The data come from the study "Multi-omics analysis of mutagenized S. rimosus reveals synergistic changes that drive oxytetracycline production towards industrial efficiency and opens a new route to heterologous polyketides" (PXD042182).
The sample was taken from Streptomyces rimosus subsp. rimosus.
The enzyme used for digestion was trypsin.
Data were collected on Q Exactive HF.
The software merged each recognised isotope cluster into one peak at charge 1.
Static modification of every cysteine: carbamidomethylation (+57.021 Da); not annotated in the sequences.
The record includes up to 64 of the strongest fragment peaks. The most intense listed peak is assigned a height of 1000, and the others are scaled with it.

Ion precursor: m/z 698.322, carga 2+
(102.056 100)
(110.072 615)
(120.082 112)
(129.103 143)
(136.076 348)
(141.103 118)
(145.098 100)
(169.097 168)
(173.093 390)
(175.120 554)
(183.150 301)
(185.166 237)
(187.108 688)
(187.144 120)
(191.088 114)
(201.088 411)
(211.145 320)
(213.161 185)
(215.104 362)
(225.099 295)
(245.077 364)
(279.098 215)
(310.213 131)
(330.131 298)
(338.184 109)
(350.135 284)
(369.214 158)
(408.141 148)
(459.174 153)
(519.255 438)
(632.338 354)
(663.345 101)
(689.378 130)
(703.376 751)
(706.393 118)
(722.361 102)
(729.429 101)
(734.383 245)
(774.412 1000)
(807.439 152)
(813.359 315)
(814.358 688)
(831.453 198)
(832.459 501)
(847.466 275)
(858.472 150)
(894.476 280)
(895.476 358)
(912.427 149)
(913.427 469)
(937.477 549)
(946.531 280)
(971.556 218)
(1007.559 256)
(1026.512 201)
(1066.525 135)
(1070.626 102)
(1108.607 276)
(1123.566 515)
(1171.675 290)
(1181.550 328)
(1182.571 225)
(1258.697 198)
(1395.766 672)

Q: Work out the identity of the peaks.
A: Imm-E (102.056), Imm-Y (136.076), y1 (175.120), a2 (187.108), b2 (215.104), b3 (330.131), internal DEY (408.141), b4 (459.174), y4 (519.255), y5 (632.338), y6 (703.376), y7 (774.412), y8 (937.477), y9 (1066.525), y10 (1181.550)

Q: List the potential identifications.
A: DVDEYAALSQER
Conf.: 0.99
Also possible: none

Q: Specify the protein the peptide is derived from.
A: Acyltransferase (fadA1, A0ABY3YUS3), residues 167 to 178.

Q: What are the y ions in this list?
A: y1, y4, y5, y6, y7, y8, y9 and y10.